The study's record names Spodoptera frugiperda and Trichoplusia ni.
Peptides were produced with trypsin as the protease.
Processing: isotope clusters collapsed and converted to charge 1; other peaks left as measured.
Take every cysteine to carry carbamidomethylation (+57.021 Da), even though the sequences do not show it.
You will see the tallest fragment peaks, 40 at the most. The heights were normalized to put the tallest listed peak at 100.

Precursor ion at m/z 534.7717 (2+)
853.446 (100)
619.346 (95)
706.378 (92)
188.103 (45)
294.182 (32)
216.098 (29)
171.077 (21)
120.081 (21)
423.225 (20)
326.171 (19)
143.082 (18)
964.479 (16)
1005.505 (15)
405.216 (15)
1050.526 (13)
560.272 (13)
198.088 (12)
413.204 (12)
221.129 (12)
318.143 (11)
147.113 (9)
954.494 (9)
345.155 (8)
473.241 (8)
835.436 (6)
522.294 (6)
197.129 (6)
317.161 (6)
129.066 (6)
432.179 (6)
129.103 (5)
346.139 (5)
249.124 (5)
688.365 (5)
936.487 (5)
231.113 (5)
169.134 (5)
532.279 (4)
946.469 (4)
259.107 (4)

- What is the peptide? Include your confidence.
  NTFSPVEFK (0.99)

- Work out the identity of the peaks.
  853.45 y7, 619.35 y5, 706.38 y6, 188.10 a2, 294.18 y2, 216.10 b2, 120.08 immonium F, 423.23 y3, 326.17 internal-PVE, 405.22 y3-H2O, 198.09 b2-H2O, 413.20 internal-SPVE, 221.13 internal-TF-CO, 147.11 y1, 954.49 y8, 345.16 b3-H2O, 473.24 internal-PVEF, 835.44 y7-H2O, 522.29 y4, 197.13 internal-PV, 129.10 y1-H2O, 346.14 b3-NH3, 249.12 internal-TF, 688.37 y6-H2O, 936.49 y8-H2O, 231.11 internal-TF-H2O, 169.13 internal-PV-CO